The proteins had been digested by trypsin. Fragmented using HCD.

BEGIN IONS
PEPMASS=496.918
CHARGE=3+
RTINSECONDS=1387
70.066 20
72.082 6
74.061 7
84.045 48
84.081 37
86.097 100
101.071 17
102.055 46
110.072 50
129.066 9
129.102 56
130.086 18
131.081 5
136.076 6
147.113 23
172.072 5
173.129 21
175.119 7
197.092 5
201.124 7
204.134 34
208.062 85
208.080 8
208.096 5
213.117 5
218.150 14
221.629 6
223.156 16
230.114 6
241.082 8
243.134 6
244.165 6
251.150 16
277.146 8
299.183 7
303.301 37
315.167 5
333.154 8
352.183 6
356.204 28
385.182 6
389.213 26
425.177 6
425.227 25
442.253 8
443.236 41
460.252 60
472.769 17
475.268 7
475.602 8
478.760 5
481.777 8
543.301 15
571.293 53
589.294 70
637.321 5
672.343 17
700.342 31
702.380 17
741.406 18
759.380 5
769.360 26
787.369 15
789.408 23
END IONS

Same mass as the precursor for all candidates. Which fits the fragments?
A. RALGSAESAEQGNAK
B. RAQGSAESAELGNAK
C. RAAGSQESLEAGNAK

Which one? C, RAAGSQESLEAGNAK.

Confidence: 99%
Ions assigned: 74.061 = y1^2, 84.045 = immonium E-18, 84.081 = immonium K-17, 86.097 = immonium L/I, 101.071 = immonium Q, 102.055 = immonium E, 129.066 = int AG, 129.102 = y1-18, 130.086 = y1-17, 147.113 = y1, 172.072 = int GN, 201.124 = y2-17, 213.117 = b5-18^2, 218.150 = y2, 243.134 = int LE, 277.146 = b6-18^2, 299.183 = b3, 315.167 = y3-17, 356.204 = b4, 385.182 = b8-18^2, 389.213 = y4, 425.227 = b5-18, 443.236 = b5, 460.252 = y5, 543.301 = a6, 571.293 = b6, 589.294 = y6, 672.343 = a7, 700.342 = b7, 702.380 = y7, 759.380 = a8, 769.360 = b8-18, 787.369 = b8, 789.408 = y8